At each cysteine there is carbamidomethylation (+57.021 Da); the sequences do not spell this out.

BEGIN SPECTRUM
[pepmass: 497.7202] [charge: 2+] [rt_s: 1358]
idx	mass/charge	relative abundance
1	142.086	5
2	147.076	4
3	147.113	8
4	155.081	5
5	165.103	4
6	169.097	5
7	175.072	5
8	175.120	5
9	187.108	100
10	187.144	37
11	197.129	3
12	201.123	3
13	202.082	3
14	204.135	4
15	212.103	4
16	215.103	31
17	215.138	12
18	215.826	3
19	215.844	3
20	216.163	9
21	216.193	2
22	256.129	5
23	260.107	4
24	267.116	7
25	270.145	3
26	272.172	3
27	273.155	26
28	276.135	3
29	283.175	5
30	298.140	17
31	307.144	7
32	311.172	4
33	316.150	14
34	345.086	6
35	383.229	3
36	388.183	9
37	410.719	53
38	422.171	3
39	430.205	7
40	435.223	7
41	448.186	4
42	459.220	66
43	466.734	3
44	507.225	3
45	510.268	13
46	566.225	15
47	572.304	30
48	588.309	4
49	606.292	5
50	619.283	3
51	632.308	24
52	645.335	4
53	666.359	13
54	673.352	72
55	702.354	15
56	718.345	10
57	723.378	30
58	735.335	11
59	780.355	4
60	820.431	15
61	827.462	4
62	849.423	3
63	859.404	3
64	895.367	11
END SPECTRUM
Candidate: VCEVDNMK
Probability: 90%
Elemental formula: C39H67N11O15S2
Backbone bonds with an ion: 5 of 7
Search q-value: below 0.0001
Source protein: Deoxynucleoside triphosphate triphosphohydrolase SAMHD1 (SAMHD1, Q0VCA5)
Order not shown by the fragments: D5-M7
Peak labels: 147.113: y1, 507.225: y4, 606.292: y5, 735.335: y6, 895.367: y7, 448.186: y7^2, 260.107: b2

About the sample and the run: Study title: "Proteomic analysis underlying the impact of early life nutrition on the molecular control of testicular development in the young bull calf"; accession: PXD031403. Sample from Bos taurus. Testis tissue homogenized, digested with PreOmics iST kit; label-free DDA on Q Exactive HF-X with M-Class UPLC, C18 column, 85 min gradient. Recorded for this sample: material: testes parenchyma. Protease: trypsin. These are HCD spectra.